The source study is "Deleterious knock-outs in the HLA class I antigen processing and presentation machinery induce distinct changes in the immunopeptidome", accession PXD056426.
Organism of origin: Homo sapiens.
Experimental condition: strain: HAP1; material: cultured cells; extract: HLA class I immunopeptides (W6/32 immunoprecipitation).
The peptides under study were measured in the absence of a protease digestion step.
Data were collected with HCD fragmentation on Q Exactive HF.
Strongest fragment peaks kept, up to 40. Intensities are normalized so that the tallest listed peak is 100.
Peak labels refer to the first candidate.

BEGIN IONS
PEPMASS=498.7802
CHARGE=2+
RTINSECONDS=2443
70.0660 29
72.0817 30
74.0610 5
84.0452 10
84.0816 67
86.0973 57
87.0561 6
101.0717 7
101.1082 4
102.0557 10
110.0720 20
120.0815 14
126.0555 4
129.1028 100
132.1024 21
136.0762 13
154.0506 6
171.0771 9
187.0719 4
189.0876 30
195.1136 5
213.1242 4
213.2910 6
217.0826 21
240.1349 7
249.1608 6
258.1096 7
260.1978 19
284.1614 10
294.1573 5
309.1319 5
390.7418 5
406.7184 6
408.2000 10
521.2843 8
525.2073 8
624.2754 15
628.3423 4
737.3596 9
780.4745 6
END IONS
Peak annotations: y1 +L 132.1024, y2 +K 260.1978, y7 780.4745, y7++ 390.7418, b2 +SE 217.0826, b5 +NGH 525.2073, b6 +V 624.2754, b7 +I 737.3596, a2 189.0876, internal-GHV 294.1573, internal-NGH 309.1319, internal-NGHV 408.2000, immonium V 72.0817, immonium E-H2O 84.0452, immonium K-NH3 84.0816, immonium L/I 86.0973, immonium N 87.0561, immonium K 101.1082, immonium E 102.0557, immonium H 110.0720
Putative peptide: SENGHVIKL (prob. 99%)
PTMs: none
Calculated mass: 995.5400 Da
Bonds covered: 5 of 8
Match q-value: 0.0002
From protein: Inactive dipeptidyl peptidase 10 (DPP10, Q8N608)
Protein positions: 98-106
Protein's organism: Homo sapiens
Measured neutral mass: 995.546 Da
Stretches of unproven order: S1-E2, N3-H5